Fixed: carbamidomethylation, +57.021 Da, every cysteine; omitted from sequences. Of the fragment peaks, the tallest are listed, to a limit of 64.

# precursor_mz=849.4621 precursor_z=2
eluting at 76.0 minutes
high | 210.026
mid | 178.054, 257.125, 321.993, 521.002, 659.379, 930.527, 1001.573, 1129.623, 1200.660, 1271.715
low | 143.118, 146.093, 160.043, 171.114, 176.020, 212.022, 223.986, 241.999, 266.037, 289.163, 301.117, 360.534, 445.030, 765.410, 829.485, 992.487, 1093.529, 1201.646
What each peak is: {"659.38": "y6", "829.49": "y8 +GI", "930.53": "y9 +T", "1001.57": "y10 +A", "1129.62": "y11 +Q", "1200.66": "y12 +A", "1271.72": "y13 +A", "171.11": "b2 +AV", "143.12": "a2", "257.13": "int(AGQ)", "301.12": "int(GQD)"}
Sequence: AVAGQAAQATGIGQDVLK (confidence 0.90)
Modifications: none
Formula: C72H124N22O25
Calculated mass: 1696.9108 Da
Precursor mass error: -0.7 ppm
Share of listed intensity explained: 34%
Bond coverage: 8 of 17
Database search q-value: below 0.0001
Measured neutral mass: 1696.910 Da
Residues the ladder does not order: A1-V2, A3-Q5, G11-I12, G13-K18

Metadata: Digest: trypsin. Instrument for these spectra: Q Exactive.